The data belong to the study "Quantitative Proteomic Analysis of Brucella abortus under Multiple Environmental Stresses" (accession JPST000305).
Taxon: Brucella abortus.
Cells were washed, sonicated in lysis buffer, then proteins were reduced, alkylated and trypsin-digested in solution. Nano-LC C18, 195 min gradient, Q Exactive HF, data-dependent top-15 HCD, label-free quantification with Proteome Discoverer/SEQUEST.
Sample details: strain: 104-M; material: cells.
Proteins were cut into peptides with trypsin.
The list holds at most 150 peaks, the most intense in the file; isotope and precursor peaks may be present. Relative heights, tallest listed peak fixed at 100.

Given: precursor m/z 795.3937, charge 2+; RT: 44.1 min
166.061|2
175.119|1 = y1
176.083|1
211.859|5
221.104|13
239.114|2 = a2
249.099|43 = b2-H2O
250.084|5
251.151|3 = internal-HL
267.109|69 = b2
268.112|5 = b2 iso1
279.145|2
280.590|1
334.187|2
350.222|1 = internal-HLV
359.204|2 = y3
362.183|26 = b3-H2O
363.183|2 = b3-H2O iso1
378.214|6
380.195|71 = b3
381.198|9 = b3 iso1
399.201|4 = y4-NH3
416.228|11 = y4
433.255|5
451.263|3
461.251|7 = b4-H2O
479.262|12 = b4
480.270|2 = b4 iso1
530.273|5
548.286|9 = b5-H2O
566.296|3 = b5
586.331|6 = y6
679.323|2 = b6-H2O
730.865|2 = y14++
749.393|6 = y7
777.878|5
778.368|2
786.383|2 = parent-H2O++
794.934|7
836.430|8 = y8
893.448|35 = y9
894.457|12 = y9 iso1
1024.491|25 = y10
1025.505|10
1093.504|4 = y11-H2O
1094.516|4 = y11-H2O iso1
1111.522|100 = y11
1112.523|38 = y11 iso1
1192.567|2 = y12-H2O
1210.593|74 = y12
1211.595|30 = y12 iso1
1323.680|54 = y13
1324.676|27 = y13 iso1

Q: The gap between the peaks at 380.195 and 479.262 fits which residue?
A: Measured gap 99.067 versus residue mass 99.068: a match to valine (V).

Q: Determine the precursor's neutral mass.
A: The value is 1588.773 Da, the product of (m/z − 1.00728) and 2.

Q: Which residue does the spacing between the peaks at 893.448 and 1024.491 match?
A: Here the gap is 131.043, a match for methionine (M) with its residue mass of 131.040.

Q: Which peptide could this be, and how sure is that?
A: EHLVSMGSYGIGPSR
Est. probability: 99%

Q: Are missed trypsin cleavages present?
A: No site was missed.

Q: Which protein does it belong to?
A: Proline--tRNA ligase (proS, Q57DT1), residues 309 to 323.

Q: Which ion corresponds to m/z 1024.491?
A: The peak at m/z 1024.491 is assigned to y10, which represents the last 10 residues (MGSYGIGPSR), charge 1+.